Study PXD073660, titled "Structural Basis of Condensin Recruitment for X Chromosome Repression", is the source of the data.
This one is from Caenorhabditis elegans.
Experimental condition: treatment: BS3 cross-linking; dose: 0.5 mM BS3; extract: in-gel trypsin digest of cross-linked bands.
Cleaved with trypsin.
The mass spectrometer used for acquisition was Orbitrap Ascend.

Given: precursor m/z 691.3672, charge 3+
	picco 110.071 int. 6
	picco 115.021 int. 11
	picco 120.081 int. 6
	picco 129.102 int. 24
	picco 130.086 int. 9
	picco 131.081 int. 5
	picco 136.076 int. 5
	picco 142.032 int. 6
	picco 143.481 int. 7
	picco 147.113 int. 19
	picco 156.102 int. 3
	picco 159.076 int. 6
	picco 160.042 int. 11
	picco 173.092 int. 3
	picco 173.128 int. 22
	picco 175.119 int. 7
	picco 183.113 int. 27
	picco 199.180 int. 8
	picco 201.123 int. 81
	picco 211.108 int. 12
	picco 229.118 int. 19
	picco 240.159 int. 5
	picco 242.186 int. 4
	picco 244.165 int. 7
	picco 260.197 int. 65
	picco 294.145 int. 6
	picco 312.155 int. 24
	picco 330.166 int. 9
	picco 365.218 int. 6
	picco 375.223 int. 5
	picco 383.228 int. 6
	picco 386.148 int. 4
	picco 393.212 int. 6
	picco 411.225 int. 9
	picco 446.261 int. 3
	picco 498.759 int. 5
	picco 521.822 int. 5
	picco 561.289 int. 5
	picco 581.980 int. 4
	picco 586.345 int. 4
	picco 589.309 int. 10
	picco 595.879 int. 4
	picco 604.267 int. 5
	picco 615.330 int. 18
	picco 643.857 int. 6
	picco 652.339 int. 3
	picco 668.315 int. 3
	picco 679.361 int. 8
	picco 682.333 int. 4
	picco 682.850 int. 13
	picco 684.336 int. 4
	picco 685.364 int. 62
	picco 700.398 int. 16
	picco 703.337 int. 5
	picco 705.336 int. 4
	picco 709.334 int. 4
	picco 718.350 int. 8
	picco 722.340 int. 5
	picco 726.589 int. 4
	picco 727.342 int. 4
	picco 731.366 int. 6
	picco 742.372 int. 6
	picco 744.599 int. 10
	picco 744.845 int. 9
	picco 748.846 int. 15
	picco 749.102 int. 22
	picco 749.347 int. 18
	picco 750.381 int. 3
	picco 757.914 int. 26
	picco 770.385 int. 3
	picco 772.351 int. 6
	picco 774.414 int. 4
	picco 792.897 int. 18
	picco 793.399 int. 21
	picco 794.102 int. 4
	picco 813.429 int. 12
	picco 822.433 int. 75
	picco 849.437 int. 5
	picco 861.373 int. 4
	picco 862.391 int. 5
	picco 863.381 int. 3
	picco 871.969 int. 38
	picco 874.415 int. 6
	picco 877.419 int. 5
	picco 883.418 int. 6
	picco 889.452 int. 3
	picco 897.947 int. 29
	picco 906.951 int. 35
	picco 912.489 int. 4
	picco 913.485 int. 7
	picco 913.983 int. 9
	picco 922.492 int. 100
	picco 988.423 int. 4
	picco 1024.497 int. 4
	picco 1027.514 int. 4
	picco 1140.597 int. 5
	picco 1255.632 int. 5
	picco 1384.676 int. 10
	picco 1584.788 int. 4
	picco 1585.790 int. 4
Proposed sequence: EVTVEDLDEKRAQIADLK
Match confidence: 99%
Lower-ranked matches: n/a
Modified residues: none | Molecular formula: C88H150N24O33 | Theoretical neutral mass: 2071.0797 Da | Cleavages seen: 12 of 17 | From protein: Chromosome condensation protein dpy-27 (dpy-27, P48996) | Position in protein: 862-879 | Species: Caenorhabditis elegans | Neutral mass: 2071.080 Da
Peak identities: 129.10 is y1-H2O, 130.09 is y1-NH3, 147.11 is y1, 201.12 is a2, 211.11 is b2-H2O, 229.12 is b2, 242.19 is y2-H2O, 260.20 is y2, 312.16 is b3-H2O, 330.17 is b3, 375.22 is y3, 411.23 is b4-H2O, 446.26 is y4, 521.82 is y9^2+, 586.35 is y10^2+, 615.33 is y16^3+, 643.86 is y11^2+, 685.36 is parent-H2O^3+, 700.40 is y12^2+, 757.91 is y13^2+, 813.43 is y14-H2O^2+, 822.43 is y14^2+, 849.44 is b15^2+, 871.97 is y15^2+, 897.95 is b16-H2O^2+, 906.95 is b16^2+, 913.49 is y16-H2O^2+, 913.98 is y16-NH3^2+, 922.49 is y16^2+